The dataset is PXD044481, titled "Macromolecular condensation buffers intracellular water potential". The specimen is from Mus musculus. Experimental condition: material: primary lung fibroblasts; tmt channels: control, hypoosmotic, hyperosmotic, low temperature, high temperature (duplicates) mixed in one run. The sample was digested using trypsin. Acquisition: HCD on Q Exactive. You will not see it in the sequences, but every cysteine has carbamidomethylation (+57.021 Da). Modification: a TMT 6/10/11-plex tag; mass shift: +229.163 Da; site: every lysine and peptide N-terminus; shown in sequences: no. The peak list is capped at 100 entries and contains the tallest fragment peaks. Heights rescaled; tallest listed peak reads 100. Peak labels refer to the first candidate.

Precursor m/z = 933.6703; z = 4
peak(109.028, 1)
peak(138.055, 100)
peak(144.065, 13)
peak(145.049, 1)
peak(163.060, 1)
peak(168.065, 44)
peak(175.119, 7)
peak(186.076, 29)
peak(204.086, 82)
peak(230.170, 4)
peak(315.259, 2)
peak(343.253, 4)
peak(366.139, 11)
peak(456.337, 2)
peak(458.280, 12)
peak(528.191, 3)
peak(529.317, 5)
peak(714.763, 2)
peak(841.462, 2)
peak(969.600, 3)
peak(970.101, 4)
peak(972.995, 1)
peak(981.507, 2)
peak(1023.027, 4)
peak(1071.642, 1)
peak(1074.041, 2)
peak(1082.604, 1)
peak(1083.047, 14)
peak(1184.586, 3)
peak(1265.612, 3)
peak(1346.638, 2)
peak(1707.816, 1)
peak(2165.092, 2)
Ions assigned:
138.055  HexNAc fragment oxonium
144.065  HexNAc fragment oxonium
168.065  HexNAc-2H2O oxonium
175.119  y1
186.076  HexNAc-H2O oxonium
204.086  HexNAc oxonium
230.170  whole tag
315.259  a1
343.253  b1
366.139  HexHexNAc oxonium
458.280  b2
528.191  Hex2HexNAc oxonium
529.317  b3
841.462  b6
981.507  Y0^2
1082.604  b8
1083.047  Y1^2
1184.586  Y2^2
1265.612  Y3^2
1346.638  Y4^2
2165.092  Y1
Shortlist:
  LDAPTNLQFVNETDR, glycosylated (about 1769 Da of glycan, composition uncertain), taking the precursor as the M+1 isotope peak (confidence 0.90)